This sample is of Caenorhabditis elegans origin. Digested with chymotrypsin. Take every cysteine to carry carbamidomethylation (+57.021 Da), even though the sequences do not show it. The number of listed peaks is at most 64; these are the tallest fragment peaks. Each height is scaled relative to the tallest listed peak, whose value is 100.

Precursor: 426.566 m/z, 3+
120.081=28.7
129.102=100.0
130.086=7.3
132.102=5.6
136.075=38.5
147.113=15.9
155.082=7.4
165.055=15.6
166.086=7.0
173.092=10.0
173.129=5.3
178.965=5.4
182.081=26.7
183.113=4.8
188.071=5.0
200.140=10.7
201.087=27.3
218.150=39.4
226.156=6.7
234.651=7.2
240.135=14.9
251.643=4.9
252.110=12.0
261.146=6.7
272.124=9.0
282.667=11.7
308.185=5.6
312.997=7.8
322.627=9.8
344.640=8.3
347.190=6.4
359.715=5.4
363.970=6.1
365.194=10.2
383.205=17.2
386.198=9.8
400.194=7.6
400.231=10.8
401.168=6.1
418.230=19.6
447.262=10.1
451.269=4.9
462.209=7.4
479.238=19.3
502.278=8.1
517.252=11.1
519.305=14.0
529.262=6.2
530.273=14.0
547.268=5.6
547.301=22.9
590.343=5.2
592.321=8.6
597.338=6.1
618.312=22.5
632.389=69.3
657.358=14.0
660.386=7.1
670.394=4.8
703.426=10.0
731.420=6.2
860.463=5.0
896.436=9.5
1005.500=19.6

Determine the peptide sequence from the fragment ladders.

Since the precursor at m/z 426.566 has charge 3+, its neutral mass is 1276.676 Da.

From a start of water plus a proton (19.018), the y ions read from the C-terminal end:
y1 147.113: +128.095 = K
y2 218.150: +71.037 = A
y3 347.190: +129.040 = E
y4 418.230: +71.040 = A
y5 547.268: +129.038 = E
y6 618.312: +71.044 = A
From the last y ion to the whole peptide (MH+): 659.37 = a gap, not read here

Start at 1.007 (a proton) and follow the b series from the N-terminus:
b? 400.231: +399.224 = a gap, not read here
b? 547.301: +147.070 = F
b? 660.386: +113.085 = L/I
b? 731.420: +71.034 = A
b? 860.463: +129.043 = E

These steps get as far as <gap 399.224>FLAEAEAK, leaving the gaps open. Any L could be I.

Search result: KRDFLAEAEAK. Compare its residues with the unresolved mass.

The gap of 399.224 is KRD, calculated 399.223.
The peptide's calculated mass is 1276.678 Da.

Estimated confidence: 99%
Ion assignments: 120.081 imm(F), 129.102 y1-H2O, 130.086 y1-NH3, 147.113 y1, 200.140 y2-H2O, 218.150 y2, 272.124 int(AEA), 347.190 y3, 383.205 b3-NH3, 400.231 b3, 401.168 int(AEAE), 418.230 y4, 519.305 a4, 529.262 y5-H2O, 530.273 b4-NH3, 547.268 y5, 547.301 b4, 618.312 y6, 632.389 a5, 660.386 b5, 703.426 a6, 731.420 b6, 860.463 b7